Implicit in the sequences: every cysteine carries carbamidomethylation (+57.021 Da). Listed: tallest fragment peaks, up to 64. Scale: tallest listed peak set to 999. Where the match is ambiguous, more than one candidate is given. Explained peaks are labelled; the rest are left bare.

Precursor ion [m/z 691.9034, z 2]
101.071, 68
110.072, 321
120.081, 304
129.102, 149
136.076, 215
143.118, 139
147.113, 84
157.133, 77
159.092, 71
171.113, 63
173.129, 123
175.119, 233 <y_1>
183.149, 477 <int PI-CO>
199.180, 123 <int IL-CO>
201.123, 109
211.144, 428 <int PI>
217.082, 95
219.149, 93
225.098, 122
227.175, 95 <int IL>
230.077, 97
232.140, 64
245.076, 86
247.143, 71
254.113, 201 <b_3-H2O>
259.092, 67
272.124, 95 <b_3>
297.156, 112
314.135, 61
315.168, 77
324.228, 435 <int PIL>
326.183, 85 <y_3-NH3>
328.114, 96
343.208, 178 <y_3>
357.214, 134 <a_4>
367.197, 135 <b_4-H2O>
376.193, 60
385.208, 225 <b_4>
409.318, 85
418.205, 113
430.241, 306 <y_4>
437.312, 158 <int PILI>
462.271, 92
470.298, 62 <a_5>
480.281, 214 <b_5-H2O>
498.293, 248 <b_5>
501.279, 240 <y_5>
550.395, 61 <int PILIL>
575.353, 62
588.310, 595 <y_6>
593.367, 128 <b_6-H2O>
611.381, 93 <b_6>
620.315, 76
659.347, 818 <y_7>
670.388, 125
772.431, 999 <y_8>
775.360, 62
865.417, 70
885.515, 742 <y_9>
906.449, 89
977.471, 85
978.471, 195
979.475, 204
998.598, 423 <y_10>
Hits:
1. SSPILILASASPAR | 99%
Mods: none | Formula: C61H107N17O19 | Precursor mass error: -0.5 ppm | Matched intensity: 66% | Bond coverage: 10 of 13 | Precursor neutral mass: 1381.792 Da

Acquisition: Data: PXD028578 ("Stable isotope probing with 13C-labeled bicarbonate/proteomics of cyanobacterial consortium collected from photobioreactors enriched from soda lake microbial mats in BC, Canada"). The proteins had been digested by trypsin. How were the spectra acquired? On Q Exactive, using HCD.